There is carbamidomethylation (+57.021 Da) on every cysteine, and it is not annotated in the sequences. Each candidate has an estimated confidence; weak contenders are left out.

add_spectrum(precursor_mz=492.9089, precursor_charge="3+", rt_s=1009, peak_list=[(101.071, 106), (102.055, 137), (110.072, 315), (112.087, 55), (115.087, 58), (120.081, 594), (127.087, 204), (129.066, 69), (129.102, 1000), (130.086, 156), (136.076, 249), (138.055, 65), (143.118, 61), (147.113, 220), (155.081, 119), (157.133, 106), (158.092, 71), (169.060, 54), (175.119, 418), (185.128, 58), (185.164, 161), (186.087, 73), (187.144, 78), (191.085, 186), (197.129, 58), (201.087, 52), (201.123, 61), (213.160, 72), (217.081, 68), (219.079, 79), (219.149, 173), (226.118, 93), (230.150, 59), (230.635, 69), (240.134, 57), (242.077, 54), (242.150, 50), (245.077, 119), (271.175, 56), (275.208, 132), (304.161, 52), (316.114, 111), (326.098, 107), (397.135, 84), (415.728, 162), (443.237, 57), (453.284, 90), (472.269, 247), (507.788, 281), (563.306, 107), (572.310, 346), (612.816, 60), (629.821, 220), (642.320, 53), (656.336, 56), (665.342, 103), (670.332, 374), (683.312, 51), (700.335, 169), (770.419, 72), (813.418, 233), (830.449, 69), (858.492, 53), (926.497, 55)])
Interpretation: M[Oxidation]ADEAILQERER
Estimated probability: 0.99
Calculated monoisotopic mass: 1475.7038 Da
Precursor mass error: +0.7 ppm
Explained intensity: 39%
Cleavages seen: 9 of 11
Organism: Homo sapiens
Observed mass: 1475.705 Da
Stretches of unproven order: L7-E9
Peak annotations:
101.071 → imm(Q)
102.055 → imm(E)
112.087 → imm(R-NH3)
155.081 → b2-CH4SO
158.092 → y1-NH3
175.119 → y1
191.085 → a2
219.079 → b2
230.635 → y3^2
304.161 → y2
316.114 → internal-ADE
415.728 → y6^2
443.237 → y3-NH3
472.269 → y7^2
507.788 → y8^2
563.306 → y9-H2O^2
572.310 → y9^2
629.821 → y10^2
656.336 → y11-H2O^2
665.342 → y11^2
700.335 → y5-NH3
813.418 → y6-NH3
830.449 → y6
926.497 → y7-NH3

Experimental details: Sampled organism(s): Homo sapiens. Recorded for this sample: material: fibroblast cells; treatment: interleukin 1-beta; extract: nuclear protein fraction; method: data-dependent LC-MS/MS, Q Exactive, label-free. Enzyme: trypsin. For these spectra the fragmentation method was HCD.